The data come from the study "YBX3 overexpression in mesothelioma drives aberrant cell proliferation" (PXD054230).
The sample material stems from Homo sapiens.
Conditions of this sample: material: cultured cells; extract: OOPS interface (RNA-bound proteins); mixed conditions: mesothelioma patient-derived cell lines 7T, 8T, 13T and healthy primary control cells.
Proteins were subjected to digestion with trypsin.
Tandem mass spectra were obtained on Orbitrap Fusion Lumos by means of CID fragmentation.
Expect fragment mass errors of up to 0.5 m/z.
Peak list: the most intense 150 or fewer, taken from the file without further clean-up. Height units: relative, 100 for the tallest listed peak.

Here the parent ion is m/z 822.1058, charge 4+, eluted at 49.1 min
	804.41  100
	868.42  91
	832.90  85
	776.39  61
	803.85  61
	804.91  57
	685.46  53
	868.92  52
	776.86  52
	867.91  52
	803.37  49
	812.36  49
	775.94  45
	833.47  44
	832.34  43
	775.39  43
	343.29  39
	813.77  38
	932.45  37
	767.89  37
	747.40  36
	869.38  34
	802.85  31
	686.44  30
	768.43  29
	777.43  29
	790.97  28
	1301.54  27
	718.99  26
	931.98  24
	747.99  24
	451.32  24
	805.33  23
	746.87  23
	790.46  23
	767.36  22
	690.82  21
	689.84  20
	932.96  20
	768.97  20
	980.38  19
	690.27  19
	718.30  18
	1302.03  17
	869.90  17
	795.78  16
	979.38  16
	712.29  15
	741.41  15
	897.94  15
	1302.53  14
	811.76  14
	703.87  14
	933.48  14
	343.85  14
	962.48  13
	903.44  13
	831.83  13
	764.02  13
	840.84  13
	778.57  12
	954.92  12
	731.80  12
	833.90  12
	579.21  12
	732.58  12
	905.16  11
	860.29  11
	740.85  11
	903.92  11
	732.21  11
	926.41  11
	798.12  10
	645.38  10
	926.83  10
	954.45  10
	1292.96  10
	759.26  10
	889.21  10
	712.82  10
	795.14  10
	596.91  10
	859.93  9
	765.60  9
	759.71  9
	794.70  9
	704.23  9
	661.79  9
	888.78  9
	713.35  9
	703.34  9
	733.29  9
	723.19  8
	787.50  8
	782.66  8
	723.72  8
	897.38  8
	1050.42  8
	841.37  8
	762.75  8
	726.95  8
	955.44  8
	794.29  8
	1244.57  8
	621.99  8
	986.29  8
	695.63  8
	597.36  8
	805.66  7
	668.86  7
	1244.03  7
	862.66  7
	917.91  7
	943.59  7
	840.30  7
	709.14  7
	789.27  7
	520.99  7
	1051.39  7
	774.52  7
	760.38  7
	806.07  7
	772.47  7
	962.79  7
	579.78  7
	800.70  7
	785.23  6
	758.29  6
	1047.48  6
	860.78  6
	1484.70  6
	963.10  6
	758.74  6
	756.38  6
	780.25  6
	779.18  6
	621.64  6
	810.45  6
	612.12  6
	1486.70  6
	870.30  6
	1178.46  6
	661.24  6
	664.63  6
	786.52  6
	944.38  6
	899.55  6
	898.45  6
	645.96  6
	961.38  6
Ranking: {"TDNAGDQHGGGGGGGGGAGAAGGGGGGENYDDPHK(tmtpro)": "secure"}
Modified residues: a TMTpro tag on K35 | Elemental formula: C124[13C]7H194N44[15N]2O54 | Error: -2.5 ppm | Share of listed intensity explained: 19% | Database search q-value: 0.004 | Taxon: Homo sapiens | Precursor neutral mass: 3284.394 Da
Labelled peaks: [(451.32, "y1"), (685.46, "y3"), (343.29, "y3 2+"), (596.91, "y7 2+"), (775.39, "y12 2+"), (867.91, "y15 2+"), (931.98, "y17 2+"), (712.29, "b18 2+"), (740.85, "b19 2+"), (776.39, "b20 2+"), (811.76, "b21 2+"), (840.30, "b22 2+"), (868.92, "b23 2+"), (954.45, "b26 2+"), (1047.48, "b28 2+"), (1050.42, "b12-NH3"), (802.85, "b21-H2O 2+"), (686.44, "y3 iso1")]